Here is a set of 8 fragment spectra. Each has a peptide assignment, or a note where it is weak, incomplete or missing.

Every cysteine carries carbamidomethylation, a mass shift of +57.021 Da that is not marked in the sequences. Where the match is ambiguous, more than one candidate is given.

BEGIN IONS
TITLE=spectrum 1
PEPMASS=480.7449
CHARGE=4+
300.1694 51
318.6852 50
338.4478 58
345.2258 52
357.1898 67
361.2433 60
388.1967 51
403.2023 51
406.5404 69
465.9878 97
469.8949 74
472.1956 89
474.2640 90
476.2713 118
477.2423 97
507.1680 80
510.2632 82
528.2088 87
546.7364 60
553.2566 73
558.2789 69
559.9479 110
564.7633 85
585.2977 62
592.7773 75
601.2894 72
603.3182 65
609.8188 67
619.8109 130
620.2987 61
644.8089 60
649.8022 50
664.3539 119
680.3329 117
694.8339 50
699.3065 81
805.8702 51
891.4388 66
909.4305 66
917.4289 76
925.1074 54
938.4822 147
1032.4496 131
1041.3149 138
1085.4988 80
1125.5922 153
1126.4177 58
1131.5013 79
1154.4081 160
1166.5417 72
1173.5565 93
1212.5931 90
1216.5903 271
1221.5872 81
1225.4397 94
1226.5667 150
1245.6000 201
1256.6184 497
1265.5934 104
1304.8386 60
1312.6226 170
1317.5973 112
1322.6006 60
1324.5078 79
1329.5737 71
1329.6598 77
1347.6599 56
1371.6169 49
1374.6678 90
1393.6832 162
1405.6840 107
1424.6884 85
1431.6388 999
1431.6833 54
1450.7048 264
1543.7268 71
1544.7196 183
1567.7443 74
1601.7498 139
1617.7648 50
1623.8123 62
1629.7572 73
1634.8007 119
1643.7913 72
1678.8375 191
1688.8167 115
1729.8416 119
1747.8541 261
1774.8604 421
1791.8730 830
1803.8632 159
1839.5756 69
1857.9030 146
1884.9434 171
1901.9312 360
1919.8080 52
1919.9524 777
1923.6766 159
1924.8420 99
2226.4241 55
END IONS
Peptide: unassigned

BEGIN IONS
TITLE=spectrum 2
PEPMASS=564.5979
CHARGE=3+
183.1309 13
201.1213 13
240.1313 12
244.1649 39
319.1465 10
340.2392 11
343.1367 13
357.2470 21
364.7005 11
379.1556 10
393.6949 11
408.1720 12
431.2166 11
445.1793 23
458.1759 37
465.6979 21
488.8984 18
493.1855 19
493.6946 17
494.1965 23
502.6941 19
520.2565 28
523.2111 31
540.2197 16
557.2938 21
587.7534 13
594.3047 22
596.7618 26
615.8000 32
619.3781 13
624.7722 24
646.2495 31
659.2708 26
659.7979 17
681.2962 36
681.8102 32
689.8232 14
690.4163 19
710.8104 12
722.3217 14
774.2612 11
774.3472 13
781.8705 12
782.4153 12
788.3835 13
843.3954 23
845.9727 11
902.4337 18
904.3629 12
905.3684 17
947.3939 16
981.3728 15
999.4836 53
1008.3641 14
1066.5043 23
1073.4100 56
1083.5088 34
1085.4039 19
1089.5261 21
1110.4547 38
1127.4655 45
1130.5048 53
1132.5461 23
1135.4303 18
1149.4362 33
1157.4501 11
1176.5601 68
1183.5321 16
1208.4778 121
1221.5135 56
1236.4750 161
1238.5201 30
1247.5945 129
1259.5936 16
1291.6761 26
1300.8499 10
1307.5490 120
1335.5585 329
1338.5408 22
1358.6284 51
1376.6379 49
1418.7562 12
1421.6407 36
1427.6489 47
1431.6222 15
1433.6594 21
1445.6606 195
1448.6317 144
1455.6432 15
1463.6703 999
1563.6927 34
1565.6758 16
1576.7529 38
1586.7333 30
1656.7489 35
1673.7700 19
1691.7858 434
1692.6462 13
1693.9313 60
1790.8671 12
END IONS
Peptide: not identified

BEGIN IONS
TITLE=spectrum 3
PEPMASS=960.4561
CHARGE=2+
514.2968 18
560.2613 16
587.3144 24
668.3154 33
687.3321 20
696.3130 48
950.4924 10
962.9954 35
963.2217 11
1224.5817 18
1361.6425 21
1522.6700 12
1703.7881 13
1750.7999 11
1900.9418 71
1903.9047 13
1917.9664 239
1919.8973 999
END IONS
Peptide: GIDICHPDTFSYPIER
Confidence: 60%
Alternative assignments: other (prob. 40%)
Assigned peaks: y4 = 514.2968 | a6 = 668.3154 | b6 = 696.3130 | y10 = 1224.5817 | y11 = 1361.6425 | precursor = 1919.8973

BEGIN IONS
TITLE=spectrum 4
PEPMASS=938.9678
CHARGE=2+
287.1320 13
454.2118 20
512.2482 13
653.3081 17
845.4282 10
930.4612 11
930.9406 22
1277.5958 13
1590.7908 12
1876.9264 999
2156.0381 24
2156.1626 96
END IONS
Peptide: NTAISISDHTALAQFCK
Confidence: 90%
PTMs: only the fixed ones; Cleavages seen: 4 of 16; From protein: Trifunctional purine biosynthetic protein adenosine-3 (GART, P22102); Protein positions: 47-63
Assigned peaks: b3 = 287.1320 | y3 = 454.2118 | y5 = 653.3081 | y11 = 1277.5958 | y14 = 1590.7908 | precursor = 1876.9264

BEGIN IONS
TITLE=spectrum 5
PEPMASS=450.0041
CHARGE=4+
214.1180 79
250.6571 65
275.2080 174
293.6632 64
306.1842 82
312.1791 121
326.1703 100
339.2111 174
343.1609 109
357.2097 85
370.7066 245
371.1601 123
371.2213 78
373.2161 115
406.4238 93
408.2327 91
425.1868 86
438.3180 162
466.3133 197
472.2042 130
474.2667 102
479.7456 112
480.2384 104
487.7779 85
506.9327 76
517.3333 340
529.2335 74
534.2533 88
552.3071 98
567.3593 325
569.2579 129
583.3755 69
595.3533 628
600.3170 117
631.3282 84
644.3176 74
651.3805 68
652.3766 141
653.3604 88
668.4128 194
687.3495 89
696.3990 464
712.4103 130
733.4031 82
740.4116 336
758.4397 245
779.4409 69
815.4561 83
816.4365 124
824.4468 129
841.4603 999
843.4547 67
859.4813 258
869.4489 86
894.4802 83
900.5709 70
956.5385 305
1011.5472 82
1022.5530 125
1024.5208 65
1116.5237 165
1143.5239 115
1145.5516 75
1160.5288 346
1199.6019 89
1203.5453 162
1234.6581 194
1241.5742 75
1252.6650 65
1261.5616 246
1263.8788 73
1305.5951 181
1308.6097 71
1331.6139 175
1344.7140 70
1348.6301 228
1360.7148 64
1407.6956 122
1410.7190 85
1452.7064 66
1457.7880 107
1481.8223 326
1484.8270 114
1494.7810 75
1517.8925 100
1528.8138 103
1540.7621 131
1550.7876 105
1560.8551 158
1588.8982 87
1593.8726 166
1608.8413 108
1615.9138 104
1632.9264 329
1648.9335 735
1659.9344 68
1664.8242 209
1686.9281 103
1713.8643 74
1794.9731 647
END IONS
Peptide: no confident match

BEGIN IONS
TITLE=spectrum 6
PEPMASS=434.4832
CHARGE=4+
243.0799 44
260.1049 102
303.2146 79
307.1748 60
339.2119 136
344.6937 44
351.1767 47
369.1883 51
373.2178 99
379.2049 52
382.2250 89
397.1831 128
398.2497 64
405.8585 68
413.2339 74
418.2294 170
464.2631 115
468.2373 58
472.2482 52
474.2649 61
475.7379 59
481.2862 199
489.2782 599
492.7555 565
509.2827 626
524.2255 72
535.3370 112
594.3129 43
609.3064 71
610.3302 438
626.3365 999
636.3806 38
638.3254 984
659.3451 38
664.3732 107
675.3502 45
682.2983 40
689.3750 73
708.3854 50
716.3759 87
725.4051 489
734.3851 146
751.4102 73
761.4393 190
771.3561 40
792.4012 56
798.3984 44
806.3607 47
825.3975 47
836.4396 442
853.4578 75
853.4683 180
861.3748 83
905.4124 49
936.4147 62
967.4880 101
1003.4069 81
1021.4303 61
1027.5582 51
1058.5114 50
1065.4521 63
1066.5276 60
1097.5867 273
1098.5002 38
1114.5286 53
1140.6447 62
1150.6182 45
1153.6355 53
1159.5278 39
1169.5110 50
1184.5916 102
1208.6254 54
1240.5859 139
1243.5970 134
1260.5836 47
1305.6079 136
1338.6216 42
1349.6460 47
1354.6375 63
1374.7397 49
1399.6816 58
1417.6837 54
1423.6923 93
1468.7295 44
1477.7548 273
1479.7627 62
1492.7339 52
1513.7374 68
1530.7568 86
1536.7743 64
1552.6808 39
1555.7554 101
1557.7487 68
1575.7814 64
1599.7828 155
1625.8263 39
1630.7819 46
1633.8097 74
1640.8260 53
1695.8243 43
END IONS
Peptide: ELRQE(-h2o)LMQVHGEKR
Confidence: 45%
Alternative assignments: E(-h2o)LRQELMQVHGEKR (prob. 40%); other (prob. 15%)
Too few site-determining ions to place the modification firmly.
From protein: Golgin subfamily A member 3 (GOLGA3, Q08378); Protein positions: 882-895
Assigned peaks for the leading candidate: internal MQ = 260.1049 | y2 = 303.2146 | internal LRQ = 398.2497 | y7-H2O(2+) = 418.2294 | y4-NH3 = 472.2482 | y4 = 489.2782 | y8(2+) = 492.7555 | b4-H2O = 509.2827 | y5-NH3 = 609.3064 | a5 = 610.3302 | y5 = 626.3365 | b5 = 638.3254 | y6-NH3 = 708.3854 | y6 = 725.4051 | b6-NH3 = 734.3851 | b6 = 751.4102 | y7-NH3 = 836.4396 | y7 = 853.4683 | y9 = 1097.5867 | y10 = 1208.6254

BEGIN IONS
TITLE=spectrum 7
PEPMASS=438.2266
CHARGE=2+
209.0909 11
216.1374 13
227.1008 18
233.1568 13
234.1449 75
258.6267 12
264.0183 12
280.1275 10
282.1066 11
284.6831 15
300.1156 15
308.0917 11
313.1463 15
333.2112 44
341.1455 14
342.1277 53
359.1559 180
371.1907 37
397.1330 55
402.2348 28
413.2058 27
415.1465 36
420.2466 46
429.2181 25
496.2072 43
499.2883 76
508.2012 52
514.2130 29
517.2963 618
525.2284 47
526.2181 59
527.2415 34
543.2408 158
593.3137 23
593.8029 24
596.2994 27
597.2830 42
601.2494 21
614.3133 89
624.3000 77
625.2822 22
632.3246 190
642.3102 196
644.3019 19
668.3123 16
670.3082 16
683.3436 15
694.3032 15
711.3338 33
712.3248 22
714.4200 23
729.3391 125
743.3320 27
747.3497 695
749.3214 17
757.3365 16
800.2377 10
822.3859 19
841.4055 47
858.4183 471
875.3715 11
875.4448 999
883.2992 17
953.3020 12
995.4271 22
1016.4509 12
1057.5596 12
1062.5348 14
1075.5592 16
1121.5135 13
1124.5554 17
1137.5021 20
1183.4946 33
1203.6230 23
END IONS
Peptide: KDDPSVSK
Confidence: 99%
PTMs: none; Cleavages seen: 7 of 7; From protein: Immunoglobulin G-binding protein A (spa, P38507); Protein positions: 304-311
Assigned peaks: a2 = 216.1374 | b2-NH3 = 227.1008 | y2 = 234.1449 | b6-NH3(2+) = 313.1463 | y3 = 333.2112 | b3-H2O = 341.1455 | b3-NH3 = 342.1277 | b3 = 359.1559 | internal PSVS = 371.1907 | y4-H2O = 402.2348 | internal DDPS = 415.1465 | y4 = 420.2466 | precursor-H2O(2+) = 429.2181 | y5-H2O = 499.2883 | y5 = 517.2963 | b5-H2O = 525.2284 | b5-NH3 = 526.2181 | b5 = 543.2408 | y6-H2O = 614.3133 | b6-H2O = 624.3000 | b6-NH3 = 625.2822 | y6 = 632.3246 | b6 = 642.3102 | b7-H2O = 711.3338 | b7-NH3 = 712.3248 | b7 = 729.3391 | y7 = 747.3497 | precursor = 875.4448

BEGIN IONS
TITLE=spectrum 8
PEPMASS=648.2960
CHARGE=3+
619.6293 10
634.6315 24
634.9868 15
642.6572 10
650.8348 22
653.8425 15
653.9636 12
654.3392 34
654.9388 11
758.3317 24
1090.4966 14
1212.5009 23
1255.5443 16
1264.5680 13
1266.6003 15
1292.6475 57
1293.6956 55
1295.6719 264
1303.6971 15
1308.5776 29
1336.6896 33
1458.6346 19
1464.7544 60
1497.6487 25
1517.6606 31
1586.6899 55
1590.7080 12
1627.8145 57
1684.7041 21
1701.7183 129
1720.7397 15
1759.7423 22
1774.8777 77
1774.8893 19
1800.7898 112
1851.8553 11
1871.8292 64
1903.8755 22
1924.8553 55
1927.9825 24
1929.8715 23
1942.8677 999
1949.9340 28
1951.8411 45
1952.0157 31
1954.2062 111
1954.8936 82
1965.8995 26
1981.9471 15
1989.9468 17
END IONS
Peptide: AAVDAGFVPNDMQVGQTGK with a potassium ion in place of a proton (+37.956 Da); the site is not settled
Confidence: 40%
Alternative assignments: other (prob. 60%)
Assigned peaks: y14(2+) = 758.3317 | y11 = 1212.5009 | y13 = 1458.6346 | y14-H2O = 1497.6487 | y15 = 1586.6899 | y16-NH3 = 1684.7041 | y16 = 1701.7183 | y17 = 1800.7898 | y18 = 1871.8292 | precursor = 1942.8677

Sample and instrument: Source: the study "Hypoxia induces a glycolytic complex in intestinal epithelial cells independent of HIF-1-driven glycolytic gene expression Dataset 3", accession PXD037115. Taxon: Homo sapiens. The study asks how hypoxia promotes glycolysis beyond HIF-1-driven transcription of glycolytic enzymes. Rate-limiting glycolytic enzymes were immunoprecipitated from Caco-2 intestinal epithelial cells kept in normoxia or hypoxia (1% O2), and their interactomes were analysed by mass spectrometry. Protease used: trypsin. Measured on Q Exactive. Multiply charged fragments may be listed at their singly charged m/z, since the data were charge-deconvoluted.